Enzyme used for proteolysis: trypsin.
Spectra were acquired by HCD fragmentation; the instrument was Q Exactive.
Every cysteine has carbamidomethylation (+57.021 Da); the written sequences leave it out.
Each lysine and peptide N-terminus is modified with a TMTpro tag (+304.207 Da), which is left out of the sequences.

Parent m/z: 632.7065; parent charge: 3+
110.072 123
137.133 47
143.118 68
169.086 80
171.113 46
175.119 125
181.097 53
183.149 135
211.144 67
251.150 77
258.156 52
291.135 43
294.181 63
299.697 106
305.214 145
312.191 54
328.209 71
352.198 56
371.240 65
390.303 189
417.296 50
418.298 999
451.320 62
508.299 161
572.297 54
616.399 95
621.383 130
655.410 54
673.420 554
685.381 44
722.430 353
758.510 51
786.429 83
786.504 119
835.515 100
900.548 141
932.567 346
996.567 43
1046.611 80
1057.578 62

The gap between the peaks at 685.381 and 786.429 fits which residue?
The gap comes to 101.048. The residue that fits is threonine (T), residue mass 101.048.

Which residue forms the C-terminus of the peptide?
R, that is, arginine.

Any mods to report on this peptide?
Yes, this peptide carries oxidation on M13.

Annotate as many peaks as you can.
175.119 -> y1; 572.297 -> y4; 685.381 -> y5; 786.429 -> y6; 996.567 -> y8; 418.298 -> b1; 616.399 -> b3; 673.420 -> b4; 786.504 -> b5; 900.548 -> b6; 258.156 -> y2-CH4SO; 371.240 -> y3-CH4SO; 508.299 -> y4-CH4SO; 621.383 -> y5-CH4SO; 835.515 -> y7-CH4SO; 932.567 -> y8-CH4SO; 1046.611 -> y9-CH4SO; 655.410 -> b4-H2O; 722.430 -> b11-H2O^2; 390.303 -> a1; 758.510 -> a5; 143.118 -> int(GI-CO); 171.113 -> int(GI); 183.149 -> int(PL-CO); 211.144 -> int(PL); 251.150 -> int(LH); 294.181 -> int(PLT-H2O); 312.191 -> int(PLT); 352.198 -> int(TLH); 110.072 -> H immonium; 305.214 -> whole tag

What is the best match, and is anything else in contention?
LPTGINPLTLHIM[+15.9949]R 99%